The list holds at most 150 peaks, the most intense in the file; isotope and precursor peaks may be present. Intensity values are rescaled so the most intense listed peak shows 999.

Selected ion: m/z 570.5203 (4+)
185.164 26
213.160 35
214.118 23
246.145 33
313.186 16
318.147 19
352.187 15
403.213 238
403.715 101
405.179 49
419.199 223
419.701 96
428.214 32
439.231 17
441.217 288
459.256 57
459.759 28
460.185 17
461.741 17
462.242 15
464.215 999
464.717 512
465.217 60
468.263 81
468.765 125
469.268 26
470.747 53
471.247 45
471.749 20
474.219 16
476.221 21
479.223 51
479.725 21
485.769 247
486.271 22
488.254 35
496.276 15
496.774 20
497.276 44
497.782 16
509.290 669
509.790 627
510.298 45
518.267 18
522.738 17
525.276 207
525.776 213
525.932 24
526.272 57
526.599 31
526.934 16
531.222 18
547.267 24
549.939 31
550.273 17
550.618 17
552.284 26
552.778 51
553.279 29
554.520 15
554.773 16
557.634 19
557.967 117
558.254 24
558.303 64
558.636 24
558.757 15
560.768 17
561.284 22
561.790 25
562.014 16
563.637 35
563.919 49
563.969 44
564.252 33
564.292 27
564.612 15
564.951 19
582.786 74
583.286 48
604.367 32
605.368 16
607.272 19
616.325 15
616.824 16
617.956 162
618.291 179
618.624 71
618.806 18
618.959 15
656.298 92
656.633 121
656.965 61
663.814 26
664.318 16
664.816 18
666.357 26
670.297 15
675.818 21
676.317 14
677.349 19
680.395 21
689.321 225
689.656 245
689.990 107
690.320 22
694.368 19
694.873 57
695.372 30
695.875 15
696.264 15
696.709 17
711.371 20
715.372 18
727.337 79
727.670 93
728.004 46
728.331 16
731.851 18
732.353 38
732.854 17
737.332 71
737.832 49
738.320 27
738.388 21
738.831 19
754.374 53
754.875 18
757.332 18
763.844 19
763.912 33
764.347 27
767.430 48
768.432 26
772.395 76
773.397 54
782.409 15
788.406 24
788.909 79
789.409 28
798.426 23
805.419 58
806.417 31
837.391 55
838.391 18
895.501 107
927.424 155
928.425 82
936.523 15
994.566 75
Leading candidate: VNVDPEKM[Oxidation]DAAIRENDGKDF (0.99)
Mods: oxidation on M8
Error: -0.6 ppm
Intensity explained: 20%
Bonds covered: 9 of 19
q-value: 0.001
Source protein: Uncharacterized protein (CHLRE_02g079400v5, A8IAJ4)
Location: 93-112
Species: Chlamydomonas reinhardtii
Observed mass: 2278.052 Da
Residues the ladder does not order: P5-K7, I12-F20
Ions assigned: 214.118 is b2; 313.186 is b3; 428.214 is b4; 522.738 is b9^2+; 547.267 is y9^2+; 554.520 is p-64^4+; 554.773 is p-64^4+ iso1; 558.254 is b10^2+; 558.757 is b10^2+ iso1; 582.786 is y10^2+; 583.286 is y10^2+ iso1; 617.956 is y16^3+; 618.291 is y16^3+ iso1; 618.624 is y16^3+ iso2; 618.959 is y16^3+ iso3; 656.298 is y17^3+; 656.633 is y17^3+ iso1; 656.965 is y17^3+ iso2; 675.818 is y12^2+; 676.317 is y12^2+ iso1; 689.321 is y18^3+; 689.656 is y18^3+ iso1; 689.990 is y18^3+ iso2; 690.320 is y18^3+ iso3; 727.337 is y19^3+; 727.670 is y19^3+ iso1; 728.004 is y19^3+ iso2; 782.409 is b7; 927.424 is b17-17^2+

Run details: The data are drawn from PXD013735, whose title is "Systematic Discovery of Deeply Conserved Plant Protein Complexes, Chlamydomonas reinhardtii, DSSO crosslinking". The sample was sourced from Chlamydomonas reinhardtii. Native lysate fractionated on BioSep SEC-s-4000; fractions crosslinked with 0.5 mM DSSO for 1 h, ultrafiltered, reduced/alkylated, digested with trypsin or chymotrypsin, C18 desalted; Orbitrap Fusion Lumos, 135 min data-dependent MS2 (CID) and MS3 (HCD) crosslink method. Sample conditions: run type: fraction series; strain: UTEX 90; material: whole-cell native extract; treatment: DSSO crosslinking (0.5 mM, 1 hour); extract: size exclusion chromatography fraction of native extract; fraction: SEC fraction 16. Protease: chymotrypsin. Mass spectrometer Orbitrap Fusion Lumos, fragmentation CID.